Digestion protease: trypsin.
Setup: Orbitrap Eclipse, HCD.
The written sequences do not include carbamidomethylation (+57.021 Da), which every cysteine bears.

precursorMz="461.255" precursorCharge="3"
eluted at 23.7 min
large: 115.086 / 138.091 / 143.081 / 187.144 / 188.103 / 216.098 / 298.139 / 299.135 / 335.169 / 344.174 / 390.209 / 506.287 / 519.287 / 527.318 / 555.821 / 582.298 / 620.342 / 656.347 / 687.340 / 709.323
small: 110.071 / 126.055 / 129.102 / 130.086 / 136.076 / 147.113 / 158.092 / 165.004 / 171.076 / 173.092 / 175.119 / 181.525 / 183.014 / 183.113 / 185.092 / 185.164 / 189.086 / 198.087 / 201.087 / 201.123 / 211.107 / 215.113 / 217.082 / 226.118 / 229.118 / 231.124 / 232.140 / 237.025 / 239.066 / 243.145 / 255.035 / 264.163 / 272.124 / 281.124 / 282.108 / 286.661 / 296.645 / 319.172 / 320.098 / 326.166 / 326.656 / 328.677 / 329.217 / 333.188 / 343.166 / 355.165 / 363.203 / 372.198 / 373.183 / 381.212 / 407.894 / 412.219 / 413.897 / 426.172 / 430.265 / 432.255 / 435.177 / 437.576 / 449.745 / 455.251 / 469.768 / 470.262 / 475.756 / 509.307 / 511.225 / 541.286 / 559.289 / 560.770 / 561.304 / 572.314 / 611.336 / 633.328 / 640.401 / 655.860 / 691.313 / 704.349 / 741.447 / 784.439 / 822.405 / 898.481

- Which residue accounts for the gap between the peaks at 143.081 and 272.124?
  The observed gap, 129.043, agrees with the residue mass of glutamate (E), 129.043.

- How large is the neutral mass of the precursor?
  Multiplying (m/z − 1.00728) by 3 gives a neutral mass of 1380.743 Da.

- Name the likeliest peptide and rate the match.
  #1 AAEVLNKHSLSGR - almost certain, 99%

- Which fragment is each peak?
  m/z 110.071: immonium H
m/z 115.086: a2
m/z 143.081: b2
m/z 158.092: y1-NH3
m/z 175.119: y1
m/z 215.113: y2-NH3
m/z 232.140: y2
m/z 272.124: b3
m/z 319.172: y3
m/z 328.677: y6(2+)
m/z 413.897: y11(3+)
m/z 432.255: y4
m/z 437.576: y12(3+)
m/z 449.745: y8(2+)
m/z 455.251: precursor-H2O(3+)
m/z 475.756: b9(2+)
m/z 506.287: y9(2+)
m/z 519.287: y5
m/z 555.821: y10(2+)
m/z 611.336: y11-H2O(2+)
m/z 620.342: y11(2+)
m/z 655.860: y12(2+)
m/z 656.347: y6
m/z 784.439: y7
m/z 898.481: y8